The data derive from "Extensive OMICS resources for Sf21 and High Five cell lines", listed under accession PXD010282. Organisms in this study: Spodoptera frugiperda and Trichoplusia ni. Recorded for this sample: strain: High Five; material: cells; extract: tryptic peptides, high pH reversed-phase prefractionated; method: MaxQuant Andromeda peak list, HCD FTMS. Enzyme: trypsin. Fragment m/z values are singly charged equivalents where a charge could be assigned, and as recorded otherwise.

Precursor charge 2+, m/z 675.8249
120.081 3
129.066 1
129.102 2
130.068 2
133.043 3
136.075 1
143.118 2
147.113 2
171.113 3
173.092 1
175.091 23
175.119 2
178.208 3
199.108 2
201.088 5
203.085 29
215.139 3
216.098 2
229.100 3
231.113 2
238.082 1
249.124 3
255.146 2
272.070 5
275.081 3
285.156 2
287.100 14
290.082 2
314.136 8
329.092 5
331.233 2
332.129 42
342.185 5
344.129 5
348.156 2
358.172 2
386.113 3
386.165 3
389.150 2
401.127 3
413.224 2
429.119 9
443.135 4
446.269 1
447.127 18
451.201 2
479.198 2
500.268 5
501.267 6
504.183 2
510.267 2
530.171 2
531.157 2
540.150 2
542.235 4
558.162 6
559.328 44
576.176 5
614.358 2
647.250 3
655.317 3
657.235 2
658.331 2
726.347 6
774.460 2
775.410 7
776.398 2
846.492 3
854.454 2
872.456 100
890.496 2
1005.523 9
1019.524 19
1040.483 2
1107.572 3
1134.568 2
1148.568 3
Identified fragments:
147.11  y1
331.23  y3
559.33  y5
775.41  y7
872.46  y8
1019.52  y9
510.27  y9++
1148.57  y10
203.09  b2
332.13  b3
479.20  b4
129.10  y1-H2O
175.09  a2
451.20  a4
171.11  internal PT-CO
173.09  internal AE-CO
199.11  internal PT
201.09  internal AE
229.10  internal PM
314.14  internal PTD
342.19  internal PML
344.13  internal DPM
348.16  internal AEF
413.22  internal PMLA
655.32  internal PTDPML
120.08  imm F
Best match: MAEFPTDPMLAK
Conf.: almost certain
PTMs: none | Chemical formula: C60H95N13O18S2 | Calculated mass: 1349.6359 Da | Precursor mass error: -0.5 ppm | Intensity explained: 64% | Backbone bonds with an ion: 7 of 11 | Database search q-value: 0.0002 | Measured neutral mass: 1349.635 Da